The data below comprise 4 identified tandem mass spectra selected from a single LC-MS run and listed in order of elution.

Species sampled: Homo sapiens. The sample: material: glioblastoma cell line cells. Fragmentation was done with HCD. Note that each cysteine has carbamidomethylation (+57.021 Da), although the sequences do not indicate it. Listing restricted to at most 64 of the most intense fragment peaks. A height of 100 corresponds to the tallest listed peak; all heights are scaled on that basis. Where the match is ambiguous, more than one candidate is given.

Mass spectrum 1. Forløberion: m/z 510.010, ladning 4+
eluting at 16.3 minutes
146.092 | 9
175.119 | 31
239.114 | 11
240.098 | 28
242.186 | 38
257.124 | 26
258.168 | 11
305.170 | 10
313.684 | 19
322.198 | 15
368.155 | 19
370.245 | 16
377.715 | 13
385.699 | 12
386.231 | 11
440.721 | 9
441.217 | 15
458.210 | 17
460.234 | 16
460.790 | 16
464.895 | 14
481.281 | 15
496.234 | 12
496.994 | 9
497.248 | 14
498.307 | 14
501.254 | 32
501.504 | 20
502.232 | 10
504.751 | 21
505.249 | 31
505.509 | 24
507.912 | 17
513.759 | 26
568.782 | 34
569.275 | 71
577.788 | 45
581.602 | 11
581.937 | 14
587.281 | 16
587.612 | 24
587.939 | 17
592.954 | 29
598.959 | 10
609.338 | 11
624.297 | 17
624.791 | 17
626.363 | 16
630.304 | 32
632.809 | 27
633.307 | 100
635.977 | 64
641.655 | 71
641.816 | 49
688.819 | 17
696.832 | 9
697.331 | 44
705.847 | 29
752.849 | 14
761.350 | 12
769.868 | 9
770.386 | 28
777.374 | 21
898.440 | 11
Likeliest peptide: LKQQQQQQQQHSENKR selected as M+1 0.85
Species: Homo sapiens
Peaks accounted for:
- y10-NH3 2+, 633.31
- y9-NH3 2+, 569.28
- y15 3+, 641.66
- y10 2+, 641.82
- y9 2+, 577.79
- y11-NH3 2+, 697.33
- b2, 242.19
- y9-H2O 2+, 568.78
- y1, 175.12
- y8-NH3 2+, 505.25
- y11 2+, 705.85
- y6, 770.39
- y10-H2O 2+, 632.81
- internal-QQ, 257.12
- y8 2+, 513.76
- precursor-NH3 4+, 505.51
- y8-H2O 2+, 504.75
- b5 2+, 313.68
- b5, 626.36
- b3, 370.25
- b4-NH3, 481.28
- y7-NH3 2+, 441.22
- b4, 498.31
- b6 2+, 377.72
- y6 2+, 385.70
- y12-NH3 2+, 761.35
- b5-NH3, 609.34
- y7, 898.44
- b5-NH3 2+, 305.17
- y14 3+, 598.96
- y7-H2O 2+, 440.72
- y12 2+, 769.87
- y11-H2O 2+, 696.83

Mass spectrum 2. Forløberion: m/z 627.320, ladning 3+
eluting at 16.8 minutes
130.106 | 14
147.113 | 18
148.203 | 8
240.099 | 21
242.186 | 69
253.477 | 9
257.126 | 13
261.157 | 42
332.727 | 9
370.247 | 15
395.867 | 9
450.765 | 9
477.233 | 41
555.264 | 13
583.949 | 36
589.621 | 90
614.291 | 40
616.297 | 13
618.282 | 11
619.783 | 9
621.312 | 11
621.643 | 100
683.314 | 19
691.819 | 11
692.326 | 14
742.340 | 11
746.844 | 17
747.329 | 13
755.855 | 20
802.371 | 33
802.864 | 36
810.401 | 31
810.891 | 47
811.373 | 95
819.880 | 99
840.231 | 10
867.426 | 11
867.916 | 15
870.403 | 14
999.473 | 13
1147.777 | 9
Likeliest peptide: LKQQQQQQQQHSENK 0.99
Species: Homo sapiens
Peaks accounted for:
- precursor-NH3 3+, 621.64
- y13 2+, 819.88
- y13-NH3 2+, 811.37
- y14 3+, 589.62
- b2, 242.19
- y13-H2O 2+, 810.89
- y2, 261.16
- y4, 477.23
- y5, 614.29
- b13 2+, 810.40
- y12 2+, 755.86
- y11-NH3 2+, 683.31
- y1, 147.11
- y12-H2O 2+, 746.84
- b3, 370.25
- y11 2+ iso1, 692.33
- y7, 870.40
- internal-QQ, 257.13
- b14 2+, 867.43
- y11 2+, 691.82
- y6, 742.34
- precursor-H2O 3+, 621.31

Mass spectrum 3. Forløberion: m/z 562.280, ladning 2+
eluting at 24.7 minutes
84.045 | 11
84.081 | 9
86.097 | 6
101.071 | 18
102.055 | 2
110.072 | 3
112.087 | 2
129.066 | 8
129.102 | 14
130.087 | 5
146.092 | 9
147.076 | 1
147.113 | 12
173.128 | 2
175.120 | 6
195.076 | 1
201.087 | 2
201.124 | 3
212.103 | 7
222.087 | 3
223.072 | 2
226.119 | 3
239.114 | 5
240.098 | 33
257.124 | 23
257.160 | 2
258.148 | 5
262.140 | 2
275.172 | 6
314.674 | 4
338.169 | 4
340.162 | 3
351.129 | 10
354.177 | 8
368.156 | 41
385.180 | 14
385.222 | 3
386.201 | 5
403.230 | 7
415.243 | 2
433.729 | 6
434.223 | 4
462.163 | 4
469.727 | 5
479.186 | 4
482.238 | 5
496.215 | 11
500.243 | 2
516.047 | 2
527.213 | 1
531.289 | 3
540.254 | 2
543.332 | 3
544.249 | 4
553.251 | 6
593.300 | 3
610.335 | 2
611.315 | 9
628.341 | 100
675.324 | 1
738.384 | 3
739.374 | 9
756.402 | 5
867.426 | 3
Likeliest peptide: (pyro)-QQQQPQQQK 0.99
Species: Homo sapiens
Peaks accounted for:
- y5, 628.34
- b3, 368.16
- b2, 240.10
- internal-QQ, 257.12
- imm Q, 101.07
- internal-QQQ, 385.18
- y1-H2O, 129.10
- y1, 147.11
- a1, 84.05
- b4, 496.22
- b3-NH3, 351.13
- y6-NH3, 739.37
- imm K-NH3, 84.08
- y5-NH3, 611.32
- internal-QQP, 354.18
- y3, 403.23
- a2, 212.10
- y2, 275.17
- internal-QQQP, 482.24
- y3-NH3, 386.20
- y6, 756.40
- y1-NH3, 130.09
- b4-NH3, 479.19
- y7-NH3 2+, 434.22
- y5 2+, 314.67
- a3, 340.16
- b2-H2O, 222.09
- y3-H2O, 385.22
- internal-QP, 226.12
- y4, 531.29
- y7-NH3, 867.43
- y2-H2O, 257.16
- b2-NH3, 223.07

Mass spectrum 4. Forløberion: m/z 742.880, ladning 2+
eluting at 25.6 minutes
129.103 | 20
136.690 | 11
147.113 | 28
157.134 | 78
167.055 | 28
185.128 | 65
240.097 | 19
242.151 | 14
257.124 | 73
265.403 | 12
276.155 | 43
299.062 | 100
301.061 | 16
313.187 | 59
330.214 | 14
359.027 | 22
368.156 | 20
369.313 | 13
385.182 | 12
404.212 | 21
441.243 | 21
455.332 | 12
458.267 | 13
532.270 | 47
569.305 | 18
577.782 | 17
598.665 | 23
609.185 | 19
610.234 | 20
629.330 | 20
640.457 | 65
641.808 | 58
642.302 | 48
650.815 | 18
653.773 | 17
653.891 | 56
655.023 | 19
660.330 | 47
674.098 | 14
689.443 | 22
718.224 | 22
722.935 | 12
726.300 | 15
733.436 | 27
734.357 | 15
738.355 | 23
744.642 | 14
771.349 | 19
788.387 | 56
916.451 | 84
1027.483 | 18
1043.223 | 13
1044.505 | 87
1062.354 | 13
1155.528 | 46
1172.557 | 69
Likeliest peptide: ALQQQQQQQQQ(deam)K 0.95
Species: Homo sapiens
Peaks accounted for:
- y8, 1044.51
- y7, 916.45
- a2, 157.13
- internal-QQ, 257.12
- y9, 1172.56
- b2, 185.13
- b3, 313.19
- y6, 788.39
- y10-NH3 2+, 642.30
- y4, 532.27
- y5, 660.33
- y9-NH3, 1155.53
- y2, 276.16
- y1, 147.11
- b4, 441.24
- y3, 404.21
- y1-H2O, 129.10
- y10 2+, 650.82
- y8-NH3, 1027.48
- b5, 569.31
- precursor-NH3 2+, 734.36
- internal-LQ, 242.15
- internal-QQQ, 385.18